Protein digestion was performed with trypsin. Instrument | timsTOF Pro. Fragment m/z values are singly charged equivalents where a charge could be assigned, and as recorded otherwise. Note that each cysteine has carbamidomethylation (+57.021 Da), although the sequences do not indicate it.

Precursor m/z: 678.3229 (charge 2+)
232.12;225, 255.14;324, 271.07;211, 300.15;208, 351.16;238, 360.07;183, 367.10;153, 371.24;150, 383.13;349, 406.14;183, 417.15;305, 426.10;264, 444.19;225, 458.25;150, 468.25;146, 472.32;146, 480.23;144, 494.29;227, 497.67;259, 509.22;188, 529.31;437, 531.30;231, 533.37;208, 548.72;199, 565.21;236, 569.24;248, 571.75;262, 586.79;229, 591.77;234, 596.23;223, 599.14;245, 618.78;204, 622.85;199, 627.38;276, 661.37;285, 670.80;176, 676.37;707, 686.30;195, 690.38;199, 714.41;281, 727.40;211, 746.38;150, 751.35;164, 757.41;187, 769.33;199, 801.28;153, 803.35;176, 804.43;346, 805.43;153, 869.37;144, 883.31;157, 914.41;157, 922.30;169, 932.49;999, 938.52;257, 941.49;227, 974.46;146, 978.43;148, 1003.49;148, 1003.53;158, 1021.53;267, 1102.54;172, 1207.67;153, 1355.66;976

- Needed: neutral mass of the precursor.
  That works out to 1354.631 Da: (m/z − 1.00728) × 2.

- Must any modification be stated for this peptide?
  Yes, list acetylation on the N-terminus.

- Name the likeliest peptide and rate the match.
  (+42.01)-MYSQQFGTVPR (confidence 0.99)

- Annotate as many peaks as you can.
  y8+	932.49
y6+	676.37
y5+	529.31
y7+	804.43
y2-NH3+	255.14
b3-H2O+	406.14
y3+	371.24

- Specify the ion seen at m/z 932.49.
  At m/z 932.49: y8+, corresponding to the last 8 residues (QQFGTVPR), charge 1+.

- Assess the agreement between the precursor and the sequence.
  The theoretical m/z is 678.3243, which gives an error of -2.0 ppm.

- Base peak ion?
  The ion observed at m/z 932.49 is y8+. It represents the last 8 residues (QQFGTVPR), charge 1+.

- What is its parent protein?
  Cilia- and flagella-associated protein 53 (Cfap53, Q9D439), residues 1 to 11.